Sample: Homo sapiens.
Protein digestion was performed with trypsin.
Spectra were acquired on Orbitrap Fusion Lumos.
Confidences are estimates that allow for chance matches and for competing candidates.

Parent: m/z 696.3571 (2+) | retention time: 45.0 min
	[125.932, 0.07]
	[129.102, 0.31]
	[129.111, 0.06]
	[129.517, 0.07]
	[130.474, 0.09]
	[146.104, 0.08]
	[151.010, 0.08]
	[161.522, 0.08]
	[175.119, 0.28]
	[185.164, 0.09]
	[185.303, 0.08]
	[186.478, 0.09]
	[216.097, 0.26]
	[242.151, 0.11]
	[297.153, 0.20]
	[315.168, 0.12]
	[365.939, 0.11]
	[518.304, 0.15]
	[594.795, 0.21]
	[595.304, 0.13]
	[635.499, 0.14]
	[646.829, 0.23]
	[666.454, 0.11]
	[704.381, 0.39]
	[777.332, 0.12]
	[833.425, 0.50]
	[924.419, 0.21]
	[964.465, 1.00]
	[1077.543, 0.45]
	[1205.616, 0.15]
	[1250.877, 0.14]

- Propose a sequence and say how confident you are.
  VSQLMEWTNKR
Estimated confidence: 99%

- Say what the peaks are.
  175.12 y1, 216.10 SQ internal, 242.15 QL internal, 297.15 b3-18, 315.17 b3, 518.30 y4, 594.80 y9-17(2+), 646.83 y10(2+), 704.38 y5, 833.43 y6, 964.47 y7, 1077.54 y8, 1205.62 y9

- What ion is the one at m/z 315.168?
  The peak at m/z 315.168 belongs to b3, i.e. the first 3 residues (VSQ), charge 1+.

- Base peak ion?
  The peak at m/z 964.465 is the ion y7, which here means the last 7 residues (MEWTNKR), charge 1+.